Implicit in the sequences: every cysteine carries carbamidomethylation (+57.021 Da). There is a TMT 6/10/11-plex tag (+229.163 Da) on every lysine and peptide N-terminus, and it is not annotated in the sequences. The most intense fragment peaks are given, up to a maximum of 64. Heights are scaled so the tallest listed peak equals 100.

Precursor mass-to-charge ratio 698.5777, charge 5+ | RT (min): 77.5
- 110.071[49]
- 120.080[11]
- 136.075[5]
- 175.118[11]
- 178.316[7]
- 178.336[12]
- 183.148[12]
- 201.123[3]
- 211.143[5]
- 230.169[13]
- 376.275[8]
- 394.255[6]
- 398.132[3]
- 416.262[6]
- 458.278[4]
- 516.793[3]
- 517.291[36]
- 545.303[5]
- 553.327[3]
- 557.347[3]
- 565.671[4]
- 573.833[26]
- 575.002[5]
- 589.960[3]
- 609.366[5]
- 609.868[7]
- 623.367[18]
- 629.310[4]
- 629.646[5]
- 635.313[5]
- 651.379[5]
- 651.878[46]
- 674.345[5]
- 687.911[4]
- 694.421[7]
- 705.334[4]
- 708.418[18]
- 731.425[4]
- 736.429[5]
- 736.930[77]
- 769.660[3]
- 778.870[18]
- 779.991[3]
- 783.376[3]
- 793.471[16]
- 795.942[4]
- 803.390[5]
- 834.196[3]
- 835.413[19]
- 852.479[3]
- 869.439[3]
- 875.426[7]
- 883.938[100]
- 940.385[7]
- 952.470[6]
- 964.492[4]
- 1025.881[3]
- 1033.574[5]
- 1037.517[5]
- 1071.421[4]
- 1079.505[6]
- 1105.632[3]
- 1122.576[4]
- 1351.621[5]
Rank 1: AKEMDLVGLGLHPLFSSRFEEEELQR (confidence 99%)
PTMs: only the fixed ones | Molecular formula: C150[13C]8H252N38[15N]2O46S | Theoretical neutral mass: 3487.8539 Da | Error: -0.5 ppm | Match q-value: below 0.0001 | Order taken from the database: A1-E3, M4-D5, S16-R18, F19-E20, L24-Q25
Interpreted peaks:
- 110.071[49] Imm-H
- 120.080[11] Imm-F
- 136.075[5] ?
- 175.118[11] y1+
- 178.316[7] ?
- 178.336[12] ?
- 183.148[12] int PL-CO
- 201.123[3] ?
- 211.143[5] int PL
- 230.169[13] cleaved tag
- 376.275[8] ?
- 394.255[6] b3++
- 398.132[3] ?
- 416.262[6] y3+
- 458.278[4] ?
- 516.793[3] ?
- 517.291[36] b5++
- 545.303[5] y4+
- 553.327[3] ?
- 557.347[3] ?
- 565.671[4] ?
- 573.833[26] b6++
- 575.002[5] b12+++
- 589.960[3] ?
- 609.366[5] ?
- 609.868[7] ?
- 623.367[18] b7++
- 629.310[4] ?
- 629.646[5] ?
- 635.313[5] y15+++
- 651.379[5] ?
- 651.878[46] b8++
- 674.345[5] y5+
- 687.911[4] ?
- 694.421[7] ?
- 705.334[4] y11++
- 708.418[18] b9++
- 731.425[4] ?
- 736.429[5] ?
- 736.930[77] b10++
- 769.660[3] ?
- 778.870[18] y12++
- 779.991[3] ?
- 783.376[3] ?
- 793.471[16] b11++
- 795.942[4] ?
- 803.390[5] y6+
- 834.196[3] ?
- 835.413[19] y13++
- 852.479[3] ?
- 869.439[3] ?
- 875.426[7] y14-NH3++
- 883.938[100] y14++
- 940.385[7] ?
- 952.470[6] y15++
- 964.492[4] ?
- 1025.881[3] ?
- 1033.574[5] b5+
- 1037.517[5] y17++
- 1071.421[4] ?
- 1079.505[6] y8+
- 1105.632[3] ?
- 1122.576[4] y19++
- 1351.621[5] ?

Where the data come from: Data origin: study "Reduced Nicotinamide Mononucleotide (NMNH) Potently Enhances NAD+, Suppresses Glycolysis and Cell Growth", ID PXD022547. Taxonomy: Homo sapiens. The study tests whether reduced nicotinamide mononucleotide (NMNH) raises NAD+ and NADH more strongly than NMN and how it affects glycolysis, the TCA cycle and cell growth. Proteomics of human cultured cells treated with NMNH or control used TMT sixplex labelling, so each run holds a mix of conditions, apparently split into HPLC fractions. Experimental condition: material: cultured cells. Digestion was done with trypsin. Acquired on Orbitrap Fusion Lumos with HCD.